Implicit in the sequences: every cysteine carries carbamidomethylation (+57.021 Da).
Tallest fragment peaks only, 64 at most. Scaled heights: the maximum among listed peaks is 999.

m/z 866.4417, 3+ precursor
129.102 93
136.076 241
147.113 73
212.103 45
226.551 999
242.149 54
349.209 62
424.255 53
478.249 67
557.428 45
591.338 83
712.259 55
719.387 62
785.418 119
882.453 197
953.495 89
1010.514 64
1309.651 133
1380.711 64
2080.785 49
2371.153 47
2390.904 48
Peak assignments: Y immonium 136.076, b10 882.453, y11 1309.651, b9 785.418, y1-H2O 129.102, b11 953.495, y5 591.338, y1 147.113, y4 478.249, y8 1010.514, y12 1380.711, y6 719.387, y3 349.209, b3 242.149, b5-H2O 424.255, NP internal 212.103
Peptide: LGATVTGANPAYTAGELQYQLETTK
How sure: 0.99
Close rivals: n/a
Theoretical neutral mass: 2596.3021 Da
Bond coverage: 12 of 24
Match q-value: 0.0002
Source protein: Acetyl-CoA synthetase-like protein (FOMPIDRAFT_1144338, S8EBM3)
Protein positions: 101-125
Precursor neutral mass: 2596.303 Da

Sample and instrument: The sample was prepared from Fomitopsis pinicola. Digestion was done with trypsin. Instrument = Orbitrap Exploris 480.